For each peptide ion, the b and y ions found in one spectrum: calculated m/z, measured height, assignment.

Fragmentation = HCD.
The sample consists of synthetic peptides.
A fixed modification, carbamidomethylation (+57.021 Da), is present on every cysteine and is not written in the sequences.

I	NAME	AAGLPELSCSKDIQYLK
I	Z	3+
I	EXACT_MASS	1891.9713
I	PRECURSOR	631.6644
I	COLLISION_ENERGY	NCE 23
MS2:
- 143.081 -- 40 = b2
- 200.103 -- 90 = b3
- 313.187 -- 120 = b4
- 677.855 -- 10 = y11^2
- 742.377 -- 10 = y12^2
- 790.903 -- 999 = y13^2
- 847.445 -- 10 = y14^2
- 875.956 -- 200 = y15^2
- 911.474 -- 10 = y16^2

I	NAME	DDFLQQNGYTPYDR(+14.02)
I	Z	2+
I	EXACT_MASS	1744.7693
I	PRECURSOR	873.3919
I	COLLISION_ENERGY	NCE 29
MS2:
- 189.135 -- 250 = y1
- 231.061 -- 150 = b2
- 378.130 -- 929 = b3
- 467.225 -- 30 = y3
- 491.214 -- 240 = b4
- 564.278 -- 999 = y4
- 619.272 -- 230 = b5
- 665.325 -- 490 = y5
- 747.331 -- 60 = b6
- 828.389 -- 140 = y6
- 885.410 -- 519 = y7
- 999.453 -- 579 = y8
- 1127.512 -- 539 = y9
- 1255.570 -- 370 = y10

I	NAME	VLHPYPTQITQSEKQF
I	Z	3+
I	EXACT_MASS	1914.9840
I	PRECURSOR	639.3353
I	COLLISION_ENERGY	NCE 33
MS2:
- 166.086 -- 509 = y1
- 213.160 -- 60 = b2
- 294.145 -- 160 = y2
- 305.671 -- 40 = b5^2
- 350.219 -- 999 = b3
- 354.197 -- 80 = b6^2
- 383.690 -- 10 = y6^2
- 404.721 -- 140 = b7^2
- 422.240 -- 320 = y3
- 434.214 -- 20 = y7^2
- 447.271 -- 40 = b4
- 468.751 -- 110 = b8^2
- 525.293 -- 40 = b9^2
- 575.816 -- 90 = b10^2
- 610.335 -- 709 = b5
- 638.314 -- 370 = y5
- 639.846 -- 90 = b11^2
- 707.388 -- 20 = b6
- 766.373 -- 180 = y6
- 808.435 -- 210 = b7
- 867.421 -- 400 = y7
- 875.960 -- 30 = b15^2
- 936.494 -- 819 = b8
- 980.505 -- 110 = y8
- 1049.578 -- 180 = b9
- 1108.563 -- 20 = y9
- 1150.625 -- 30 = b10
- 1278.684 -- 20 = b11
- 1494.759 -- 20 = b13

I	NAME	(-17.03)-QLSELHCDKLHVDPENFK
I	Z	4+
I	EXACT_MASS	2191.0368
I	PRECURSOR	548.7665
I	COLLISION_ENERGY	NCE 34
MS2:
- 147.113 -- 240 = y1
- 225.123 -- 180 = b2
- 294.181 -- 140 = y2
- 312.155 -- 150 = b3
- 317.663 -- 160 = y5^2
- 346.174 -- 20 = b6^2
- 375.177 -- 20 = y6^2
- 408.224 -- 190 = y3
- 441.198 -- 50 = b4
- 493.241 -- 190 = y8^2
- 501.242 -- 20 = y12^3
- 520.249 -- 140 = b13^3
- 537.267 -- 70 = y4
- 546.928 -- 529 = y13^3
- 549.783 -- 50 = y9^2
- 584.623 -- 320 = y14^3
- 613.830 -- 80 = y10^2
- 627.637 -- 140 = y15^3
- 634.320 -- 999 = y5
- 656.648 -- 779 = y16^3
- 671.344 -- 60 = y11^2
- 672.822 -- 160 = b11^2
- 691.341 -- 30 = b6
- 694.342 -- 20 = y17^3
- 722.356 -- 30 = b12^2
- 749.346 -- 220 = y6
- 751.359 -- 240 = y12^2
- 779.870 -- 70 = b13^2
- 819.888 -- 110 = y13^2
- 848.415 -- 120 = y7
- 876.430 -- 40 = y14^2
- 985.474 -- 70 = y8

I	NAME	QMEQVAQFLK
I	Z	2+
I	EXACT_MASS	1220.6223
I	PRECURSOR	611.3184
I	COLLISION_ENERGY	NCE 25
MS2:
- 147.113 -- 230 = y1
- 260.106 -- 170 = b2
- 260.197 -- 140 = y2
- 389.149 -- 170 = b3
- 407.265 -- 240 = y3
- 417.248 -- 50 = y7^2
- 481.769 -- 30 = y8^2
- 517.208 -- 30 = b4
- 535.324 -- 210 = y4
- 547.289 -- 30 = y9^2
- 606.361 -- 999 = y5
- 616.276 -- 40 = b5
- 687.313 -- 20 = b6
- 705.429 -- 430 = y6
- 815.372 -- 20 = b7
- 833.488 -- 240 = y7
- 962.531 -- 420 = y8
- 1075.524 -- 20 = b9
- 1093.571 -- 50 = y9